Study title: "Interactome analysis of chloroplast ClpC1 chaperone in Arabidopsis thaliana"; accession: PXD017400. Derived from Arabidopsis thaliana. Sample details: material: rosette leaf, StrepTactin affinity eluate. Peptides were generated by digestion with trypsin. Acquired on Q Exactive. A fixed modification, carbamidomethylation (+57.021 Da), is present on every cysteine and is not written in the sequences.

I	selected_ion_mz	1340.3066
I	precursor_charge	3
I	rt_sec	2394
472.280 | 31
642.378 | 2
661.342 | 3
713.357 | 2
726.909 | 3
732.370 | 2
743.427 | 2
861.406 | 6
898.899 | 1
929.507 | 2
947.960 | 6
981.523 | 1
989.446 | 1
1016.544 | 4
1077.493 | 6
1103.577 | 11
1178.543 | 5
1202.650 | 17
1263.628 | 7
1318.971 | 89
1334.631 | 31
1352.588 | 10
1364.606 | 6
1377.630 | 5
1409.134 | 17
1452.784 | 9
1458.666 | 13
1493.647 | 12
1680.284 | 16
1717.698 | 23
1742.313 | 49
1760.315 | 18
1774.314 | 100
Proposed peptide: GKEMSKAESETGEEGPM[Oxidation]VTESDIQHIVSSWTGIPVEK, 0.90
Mods: oxidation on M17; Chemical formula: C170H272N44O64S2; Monoisotopic mass: 4017.8823 Da; Error: +3.9 ppm; Intensity explained: 79%; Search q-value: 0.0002; Protein: Chaperone protein ClpC1, chloroplastic (CLPC1, Q9FI56); Residues: 554-590; Protein's organism: Arabidopsis thaliana
Assigned peaks:
472.280 → y4
642.378 → y6
661.342 → b6
726.909 → y13(2+)
732.370 → b7
743.427 → y7
861.406 → b8
929.507 → y8
1016.544 → y9
1077.493 → b10
1103.577 → y10
1178.543 → b11
1202.650 → y11
1263.628 → y23(2+)
1318.971 → precursor-CH4SO(3+)
1334.631 → precursor-NH3(3+)
1352.588 → b25(2+)
1364.606 → b13
1409.134 → b26(2+)
1452.784 → y13
1458.666 → b27(2+)
1493.647 → b14
1680.284 → b31-H2O(2+)
1774.314 → b33(2+)